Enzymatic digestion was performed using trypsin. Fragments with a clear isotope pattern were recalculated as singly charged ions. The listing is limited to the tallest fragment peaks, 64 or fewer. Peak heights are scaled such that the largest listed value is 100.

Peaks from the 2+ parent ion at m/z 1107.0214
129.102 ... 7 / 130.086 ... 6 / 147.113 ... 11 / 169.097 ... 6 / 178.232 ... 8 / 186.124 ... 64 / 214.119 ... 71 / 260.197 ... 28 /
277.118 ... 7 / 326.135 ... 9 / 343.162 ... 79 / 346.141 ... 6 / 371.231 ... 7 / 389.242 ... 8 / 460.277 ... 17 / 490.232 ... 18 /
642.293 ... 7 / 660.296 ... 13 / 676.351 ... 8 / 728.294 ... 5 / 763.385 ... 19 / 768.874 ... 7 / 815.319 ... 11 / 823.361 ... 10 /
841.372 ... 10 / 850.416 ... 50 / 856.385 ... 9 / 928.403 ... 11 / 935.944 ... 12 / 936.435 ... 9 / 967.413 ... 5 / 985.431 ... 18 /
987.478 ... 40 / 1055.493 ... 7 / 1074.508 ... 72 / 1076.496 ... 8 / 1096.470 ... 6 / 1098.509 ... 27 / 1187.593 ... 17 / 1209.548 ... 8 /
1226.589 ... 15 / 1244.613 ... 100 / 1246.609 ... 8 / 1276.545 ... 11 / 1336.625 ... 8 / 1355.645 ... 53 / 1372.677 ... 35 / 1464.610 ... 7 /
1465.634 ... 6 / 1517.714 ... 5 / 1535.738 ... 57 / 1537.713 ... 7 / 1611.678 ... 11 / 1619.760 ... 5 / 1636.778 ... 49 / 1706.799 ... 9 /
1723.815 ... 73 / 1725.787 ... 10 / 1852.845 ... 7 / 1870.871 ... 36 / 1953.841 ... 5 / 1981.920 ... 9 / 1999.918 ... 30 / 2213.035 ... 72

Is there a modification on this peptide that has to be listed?
No.

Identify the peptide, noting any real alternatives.
NVEFSTYQGLSHSSSEAELK, very high, 99%

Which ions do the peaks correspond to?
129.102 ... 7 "y1-H2O" / 130.086 ... 6 "y1-NH3" / 147.113 ... 11 "y1" / 169.097 ... 6 "n/a" / 178.232 ... 8 "n/a" / 186.124 ... 64 "a2" / 214.119 ... 71 "b2" / 260.197 ... 28 "y2" /
277.118 ... 7 "internal EF" / 326.135 ... 9 "b3-NH3" / 343.162 ... 79 "b3" / 346.141 ... 6 "n/a" / 371.231 ... 7 "y3-H2O" / 389.242 ... 8 "y3" / 460.277 ... 17 "y4" / 490.232 ... 18 "b4" /
642.293 ... 7 "n/a" / 660.296 ... 13 "b6-H2O" / 676.351 ... 8 "y6" / 728.294 ... 5 "n/a" / 763.385 ... 19 "y7" / 768.874 ... 7 "n/a" / 815.319 ... 11 "n/a" / 823.361 ... 10 "b7-H2O" /
841.372 ... 10 "b7" / 850.416 ... 50 "y8" / 856.385 ... 9 "n/a" / 928.403 ... 11 "n/a" / 935.944 ... 12 "y17++" / 936.435 ... 9 "n/a" / 967.413 ... 5 "n/a" / 985.431 ... 18 "n/a" /
987.478 ... 40 "y9" / 1055.493 ... 7 "n/a" / 1074.508 ... 72 "y10" / 1076.496 ... 8 "n/a" / 1096.470 ... 6 "n/a" / 1098.509 ... 27 "parent-NH3++" / 1187.593 ... 17 "y11" / 1209.548 ... 8 "b11-NH3" /
1226.589 ... 15 "n/a" / 1244.613 ... 100 "y12" / 1246.609 ... 8 "n/a" / 1276.545 ... 11 "n/a" / 1336.625 ... 8 "n/a" / 1355.645 ... 53 "y13-NH3" / 1372.677 ... 35 "y13" / 1464.610 ... 7 "n/a" /
1465.634 ... 6 "n/a" / 1517.714 ... 5 "y14-H2O" / 1535.738 ... 57 "y14" / 1537.713 ... 7 "n/a" / 1611.678 ... 11 "n/a" / 1619.760 ... 5 "y15-NH3" / 1636.778 ... 49 "y15" / 1706.799 ... 9 "y16-NH3" /
1723.815 ... 73 "y16" / 1725.787 ... 10 "n/a" / 1852.845 ... 7 "n/a" / 1870.871 ... 36 "y17" / 1953.841 ... 5 "b18" / 1981.920 ... 9 "y18-H2O" / 1999.918 ... 30 "y18" / 2213.035 ... 72 "parent"